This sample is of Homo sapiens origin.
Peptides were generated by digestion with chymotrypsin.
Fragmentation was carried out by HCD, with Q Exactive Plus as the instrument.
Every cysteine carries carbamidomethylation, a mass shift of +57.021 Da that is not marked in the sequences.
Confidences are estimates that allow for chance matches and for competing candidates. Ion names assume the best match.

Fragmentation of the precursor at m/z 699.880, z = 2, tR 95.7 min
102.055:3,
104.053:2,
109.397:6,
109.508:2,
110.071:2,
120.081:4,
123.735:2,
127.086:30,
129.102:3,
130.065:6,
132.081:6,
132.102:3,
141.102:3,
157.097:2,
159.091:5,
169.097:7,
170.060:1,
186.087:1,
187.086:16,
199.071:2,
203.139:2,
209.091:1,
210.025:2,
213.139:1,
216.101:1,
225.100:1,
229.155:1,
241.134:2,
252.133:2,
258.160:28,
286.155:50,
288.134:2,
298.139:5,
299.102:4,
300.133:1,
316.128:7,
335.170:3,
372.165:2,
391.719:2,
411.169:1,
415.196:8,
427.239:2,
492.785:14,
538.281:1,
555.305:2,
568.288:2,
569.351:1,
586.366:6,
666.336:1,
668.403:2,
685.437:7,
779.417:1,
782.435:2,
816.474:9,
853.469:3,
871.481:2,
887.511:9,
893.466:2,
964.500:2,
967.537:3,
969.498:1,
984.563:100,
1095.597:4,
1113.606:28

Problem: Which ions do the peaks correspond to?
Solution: 102.055 is E immonium | 104.053 is M immonium | 132.102 is y_1 | 141.102 is int(PA-CO) | 159.091 is W immonium | 169.097 is int(PA) | 186.087 is int(NA) | 203.139 is y_2 | 258.160 is a_2 | 286.155 is b_2 | 288.134 is int(WE-CO) | 298.139 is int(EPA) | 316.128 is int(WE) | 415.196 is b_3 | 492.785 is y_9^2+ | 555.305 is int(PAMVR) | 586.366 is y_5 | 668.403 is y_6-NH3 | 685.437 is y_6 | 816.474 is y_7 | 887.511 is y_8 | 967.537 is y_9-NH3 | 969.498 is b_8 | 984.563 is y_9 | 1095.597 is y_10-H2O | 1113.606 is y_10

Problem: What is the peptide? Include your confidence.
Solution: VWEPAMVRINAL (confidence 99%)

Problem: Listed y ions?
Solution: y1, y2, y5, y6, y7, y8, y9 and y10.